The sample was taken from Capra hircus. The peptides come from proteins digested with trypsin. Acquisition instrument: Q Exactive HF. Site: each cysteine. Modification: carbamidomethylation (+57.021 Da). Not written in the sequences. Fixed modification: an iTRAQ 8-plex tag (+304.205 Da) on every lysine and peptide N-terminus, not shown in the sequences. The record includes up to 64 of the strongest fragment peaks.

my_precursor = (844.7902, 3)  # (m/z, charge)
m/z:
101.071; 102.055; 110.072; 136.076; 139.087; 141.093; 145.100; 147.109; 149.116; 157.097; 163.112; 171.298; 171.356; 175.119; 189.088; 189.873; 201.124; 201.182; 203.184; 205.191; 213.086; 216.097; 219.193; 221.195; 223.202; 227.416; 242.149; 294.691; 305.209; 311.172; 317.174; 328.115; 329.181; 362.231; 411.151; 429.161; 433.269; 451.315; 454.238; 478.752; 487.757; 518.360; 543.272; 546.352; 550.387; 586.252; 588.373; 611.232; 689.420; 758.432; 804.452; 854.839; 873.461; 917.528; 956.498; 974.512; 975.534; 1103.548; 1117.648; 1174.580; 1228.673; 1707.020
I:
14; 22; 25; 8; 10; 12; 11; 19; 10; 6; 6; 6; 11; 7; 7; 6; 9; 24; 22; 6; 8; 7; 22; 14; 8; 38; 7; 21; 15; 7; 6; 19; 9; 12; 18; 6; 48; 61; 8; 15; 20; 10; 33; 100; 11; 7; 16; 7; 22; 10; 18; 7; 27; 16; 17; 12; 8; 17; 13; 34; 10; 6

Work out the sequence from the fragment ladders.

With a charge of 3+, the precursor at m/z 844.7902 amounts to 2531.349 Da as a neutral molecule.

y ladder, starting at 19.018 for water plus a proton, read from the C-terminus:
y1 451.315: +432.297 = K(+304.21)
y2 588.373: +137.058 = H
y3 689.420: +101.047 = T
y4 804.452: +115.032 = D
y5 917.528: +113.076 = L/I
y7 1117.648: +200.120 = possibly L/I + S, or T + V (order not shown)
From the final y ion to the whole peptide (MH+): 1414.71 = a gap that this step does not resolve

For the b series, read from the N-terminus and start from a proton (1.007):
b1 362.231: +361.224 = G with the terminal +304.21
b2 433.269: +71.038 = A
b3 546.352: +113.083 = L/I
b5 758.432: +212.080 = possibly D + P (order not shown)
b6 873.461: +115.029 = D
b7 974.512: +101.051 = T
b8 1103.548: +129.036 = E
b9 1174.580: +71.032 = A

Between the cleavages of b 1174.580 and y 1117.648, by the precursor mass: 241.14 = possibly L/I + Q (order not shown)

These singly charged ions give only part of the sequence: GAL{212.080}DTEA{241.14}{200.120}LDTHK. L = Leu or Ile.

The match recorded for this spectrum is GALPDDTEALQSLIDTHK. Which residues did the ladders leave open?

PD accounts for the 212.080 gap (calc. 212.080).
LQ accounts for the 241.14 gap (calc. 241.143).
SL accounts for the 200.120 gap (calc. 200.116).
Whole peptide: calculated 2531.369 Da, measured 2531.349.

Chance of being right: 0.99
Fragment assignments:
m/z 451.315: y1 +K
m/z 588.373: y2 +H
m/z 294.691: y2++
m/z 689.420: y3 +T
m/z 804.452: y4 +D
m/z 917.528: y5 +I
m/z 1117.648: y7 +SL
m/z 362.231: b1 +G
m/z 433.269: b2 +A
m/z 546.352: b3 +L
m/z 758.432: b5 +PD
m/z 873.461: b6 +D
m/z 974.512: b7 +T
m/z 1103.548: b8 +E
m/z 1174.580: b9 +A
m/z 1228.673: y8-NH3
m/z 956.498: b7-H2O
m/z 518.360: a3
m/z 201.124: internal-SL
m/z 213.086: internal-PD
m/z 216.097: internal-QS
m/z 242.149: internal-LQ
m/z 311.172: internal-LQS-H2O
m/z 329.181: internal-LQS
m/z 429.161: internal-PDDT
m/z 101.071: Q immonium
m/z 102.055: E immonium
m/z 110.072: H immonium
m/z 305.209: intact tag